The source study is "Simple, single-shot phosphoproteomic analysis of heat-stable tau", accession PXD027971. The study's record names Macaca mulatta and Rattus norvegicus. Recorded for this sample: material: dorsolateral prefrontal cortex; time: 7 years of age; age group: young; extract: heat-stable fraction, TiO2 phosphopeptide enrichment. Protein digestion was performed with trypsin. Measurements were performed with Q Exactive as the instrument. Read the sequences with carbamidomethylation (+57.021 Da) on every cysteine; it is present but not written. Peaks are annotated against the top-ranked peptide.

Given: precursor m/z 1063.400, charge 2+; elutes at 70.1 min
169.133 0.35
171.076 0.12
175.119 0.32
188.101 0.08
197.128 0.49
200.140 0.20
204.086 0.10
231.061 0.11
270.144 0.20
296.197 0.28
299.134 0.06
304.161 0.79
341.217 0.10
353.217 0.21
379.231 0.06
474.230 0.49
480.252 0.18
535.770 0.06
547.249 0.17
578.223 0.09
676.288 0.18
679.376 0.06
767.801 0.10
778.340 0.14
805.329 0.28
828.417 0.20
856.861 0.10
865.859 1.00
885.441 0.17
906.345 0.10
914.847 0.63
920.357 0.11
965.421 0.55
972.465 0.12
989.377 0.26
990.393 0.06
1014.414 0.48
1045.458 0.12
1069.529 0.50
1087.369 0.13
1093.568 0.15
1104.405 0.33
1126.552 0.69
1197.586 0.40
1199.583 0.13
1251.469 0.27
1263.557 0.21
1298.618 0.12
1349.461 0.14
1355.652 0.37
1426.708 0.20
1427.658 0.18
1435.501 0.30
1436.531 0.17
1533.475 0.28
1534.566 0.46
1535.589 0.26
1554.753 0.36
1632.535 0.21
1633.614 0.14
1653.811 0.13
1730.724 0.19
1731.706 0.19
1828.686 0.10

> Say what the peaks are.
175.119 [y1+], 304.161 [y2+], 547.249 [y4+], 676.288 [y5+], 805.329 [y6+], 920.357 [y7+], 1087.369 [y8+], 1349.461 [y10+], 200.140 [b2+], 989.377 [y8-H3PO4+], 1104.405 [y9-H3PO4+], 1251.469 [y10-H3PO4+], 1828.686 [y15-H3PO4+], 914.847 [y15-H3PO4++], 379.231 [b4-NH3+], 679.376 [b7-H3PO4+], 1014.414 [p-H3PO4++], 296.197 [internal-PVV], 578.223 [internal-PVVS(+79.97)D]

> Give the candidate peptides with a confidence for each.
AKPVVS(+79.97)DFDS(+79.97)DEEQDER
Match probability: 99%